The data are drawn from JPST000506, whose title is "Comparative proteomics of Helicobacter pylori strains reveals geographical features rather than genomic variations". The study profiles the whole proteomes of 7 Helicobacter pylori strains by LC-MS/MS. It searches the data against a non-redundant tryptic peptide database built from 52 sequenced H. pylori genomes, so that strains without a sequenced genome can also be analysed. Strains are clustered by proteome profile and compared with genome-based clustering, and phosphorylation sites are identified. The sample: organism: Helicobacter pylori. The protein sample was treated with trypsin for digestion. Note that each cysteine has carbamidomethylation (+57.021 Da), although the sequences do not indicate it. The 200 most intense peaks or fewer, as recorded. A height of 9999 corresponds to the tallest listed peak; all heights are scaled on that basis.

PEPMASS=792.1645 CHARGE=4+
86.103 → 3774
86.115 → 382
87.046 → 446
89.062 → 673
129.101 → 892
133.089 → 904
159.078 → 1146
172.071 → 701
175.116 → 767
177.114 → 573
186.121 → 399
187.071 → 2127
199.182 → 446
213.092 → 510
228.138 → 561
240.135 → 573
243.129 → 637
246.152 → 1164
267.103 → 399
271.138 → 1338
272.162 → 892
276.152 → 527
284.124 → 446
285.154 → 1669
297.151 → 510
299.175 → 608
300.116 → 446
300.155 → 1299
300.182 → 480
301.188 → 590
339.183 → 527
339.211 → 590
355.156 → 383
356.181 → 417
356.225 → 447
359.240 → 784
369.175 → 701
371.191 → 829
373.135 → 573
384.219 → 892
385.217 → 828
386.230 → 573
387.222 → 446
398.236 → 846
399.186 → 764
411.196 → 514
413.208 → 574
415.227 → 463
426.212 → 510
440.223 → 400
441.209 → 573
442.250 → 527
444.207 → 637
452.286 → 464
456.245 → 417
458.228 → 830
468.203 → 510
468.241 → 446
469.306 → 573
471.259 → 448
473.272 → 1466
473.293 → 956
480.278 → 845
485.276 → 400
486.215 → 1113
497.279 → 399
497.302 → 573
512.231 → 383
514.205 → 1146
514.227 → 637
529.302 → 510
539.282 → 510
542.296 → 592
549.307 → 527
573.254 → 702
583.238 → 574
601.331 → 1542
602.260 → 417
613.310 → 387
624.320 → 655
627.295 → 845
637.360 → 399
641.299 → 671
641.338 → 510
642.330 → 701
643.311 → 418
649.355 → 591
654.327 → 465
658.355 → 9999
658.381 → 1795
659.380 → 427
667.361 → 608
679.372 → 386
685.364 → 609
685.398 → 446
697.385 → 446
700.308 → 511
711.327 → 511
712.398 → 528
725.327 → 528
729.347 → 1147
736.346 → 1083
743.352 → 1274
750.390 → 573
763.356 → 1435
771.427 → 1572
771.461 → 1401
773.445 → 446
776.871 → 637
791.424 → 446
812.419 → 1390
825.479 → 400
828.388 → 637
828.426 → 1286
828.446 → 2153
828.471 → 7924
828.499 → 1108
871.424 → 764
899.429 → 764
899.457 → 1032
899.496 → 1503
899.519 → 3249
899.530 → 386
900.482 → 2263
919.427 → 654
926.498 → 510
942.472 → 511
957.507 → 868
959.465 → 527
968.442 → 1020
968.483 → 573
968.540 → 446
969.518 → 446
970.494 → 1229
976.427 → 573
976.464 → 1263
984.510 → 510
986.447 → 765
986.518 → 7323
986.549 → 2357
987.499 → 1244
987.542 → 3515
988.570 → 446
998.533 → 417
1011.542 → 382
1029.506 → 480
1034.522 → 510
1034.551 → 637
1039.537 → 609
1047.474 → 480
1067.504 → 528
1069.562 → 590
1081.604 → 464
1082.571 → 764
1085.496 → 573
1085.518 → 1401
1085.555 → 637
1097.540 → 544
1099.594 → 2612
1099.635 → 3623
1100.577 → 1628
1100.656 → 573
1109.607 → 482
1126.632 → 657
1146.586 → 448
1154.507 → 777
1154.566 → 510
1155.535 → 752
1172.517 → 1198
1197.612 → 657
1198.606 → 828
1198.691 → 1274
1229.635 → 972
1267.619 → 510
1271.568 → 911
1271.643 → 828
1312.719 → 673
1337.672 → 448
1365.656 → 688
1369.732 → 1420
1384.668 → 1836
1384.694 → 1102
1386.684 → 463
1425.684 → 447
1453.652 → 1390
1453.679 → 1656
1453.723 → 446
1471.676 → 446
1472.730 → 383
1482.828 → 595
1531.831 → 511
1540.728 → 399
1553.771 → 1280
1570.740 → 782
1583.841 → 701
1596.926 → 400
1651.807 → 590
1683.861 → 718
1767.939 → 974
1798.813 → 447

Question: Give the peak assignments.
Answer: y1 +R = 175.12 | y2 +A = 246.15 | y3 +I = 359.24 | y4 +N = 473.27 | y5 +Q = 601.33 | y6 +G = 658.36 | y7 +L = 771.46 | y7++ = 386.23 | y8 +G = 828.47 | y9 +A = 899.50 | y10 +S = 986.55 | y11 +L = 1099.64 | y12 +V = 1198.69 | y13 +N = 1312.72 | y14 +G = 1369.73 | y15 +L = 1482.83 | y22++ = 1099.59 | b2 +DA = 187.07 | b3 +L = 300.16 | b5 +N(deam)A = 486.22 | b6 +S = 573.25 | b8 +GL = 743.35 | b10 +KP = 968.48 | b14 = 1384.67 | b15 +S = 1471.68 | b15++ = 736.35 | b16 +V = 1570.74 | b17 +I = 1683.86 | b20++ +LGN = 984.51 | y6-NH3 = 641.34 | y10-H2O = 968.54 | y10-NH3 = 969.52 | y11-H2O = 1081.60 | y11-NH3 = 1082.57 | b5-H2O = 468.20 | b15-H2O = 1453.68 | b16-H2O++ = 776.87 | a2 = 159.08 | a3 = 272.16 | internal GNV = 271.14 | internal LGN = 285.15 | internal PSD = 300.12 | internal ALN(deam)A = 371.19 | internal ILGN = 398.24 | internal PSDV = 399.19

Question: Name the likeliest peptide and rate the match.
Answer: DALN(deam)ASGLKPSDVDSVILGNVLSAGLGQNIAR (fairly confident)

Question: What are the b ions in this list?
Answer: b2, b3, b5, b6, b8, b10, b14, b15, b16, b17 and b20.

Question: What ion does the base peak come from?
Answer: The peak at m/z 658.355 is the ion y6, which here means the last 6 residues (GQNIAR), charge 1+.

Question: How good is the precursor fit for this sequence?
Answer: The computed m/z is 792.1742; the error is therefore -12.3 ppm.